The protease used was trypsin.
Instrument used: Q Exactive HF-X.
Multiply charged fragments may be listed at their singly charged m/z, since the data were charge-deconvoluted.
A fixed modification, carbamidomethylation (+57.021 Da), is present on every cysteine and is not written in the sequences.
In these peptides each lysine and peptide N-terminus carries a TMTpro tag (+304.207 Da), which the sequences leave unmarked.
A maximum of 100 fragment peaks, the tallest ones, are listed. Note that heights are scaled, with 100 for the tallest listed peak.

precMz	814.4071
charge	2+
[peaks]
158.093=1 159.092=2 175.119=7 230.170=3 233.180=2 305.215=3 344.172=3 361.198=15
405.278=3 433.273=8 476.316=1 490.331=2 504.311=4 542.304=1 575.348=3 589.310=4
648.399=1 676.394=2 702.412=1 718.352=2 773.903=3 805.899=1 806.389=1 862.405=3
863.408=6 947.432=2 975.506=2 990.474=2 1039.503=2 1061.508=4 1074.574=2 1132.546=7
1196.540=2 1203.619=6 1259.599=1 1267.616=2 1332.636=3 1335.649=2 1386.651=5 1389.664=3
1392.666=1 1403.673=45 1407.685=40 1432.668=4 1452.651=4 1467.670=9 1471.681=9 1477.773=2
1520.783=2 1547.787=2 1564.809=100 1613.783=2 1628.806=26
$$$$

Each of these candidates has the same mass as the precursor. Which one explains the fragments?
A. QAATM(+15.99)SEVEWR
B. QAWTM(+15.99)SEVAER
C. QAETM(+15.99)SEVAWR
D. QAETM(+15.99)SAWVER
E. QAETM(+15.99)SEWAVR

A, sequence QAATM(+15.99)SEVEWR. The b and y ions that match come to 10 for A, 3 for B, 5 for C, 5 for D and 3 for E.

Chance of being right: 0.99
Interpreted peaks:
y1-NH3: 158.093
Imm-W: 159.092
y1: 175.119
cleaved tag: 305.215
y2-NH3: 344.172
y2: 361.198
a1: 405.278
b1: 433.273
a2: 476.316
b2: 504.311
b3: 575.348
y4: 589.310
a4: 648.399
b4: 676.394
y5: 718.352
p-NH3++: 805.899
b7-CH4SO: 975.506
b7: 1039.503
b8-CH4SO: 1074.574
b9-CH4SO: 1203.619
b9: 1267.616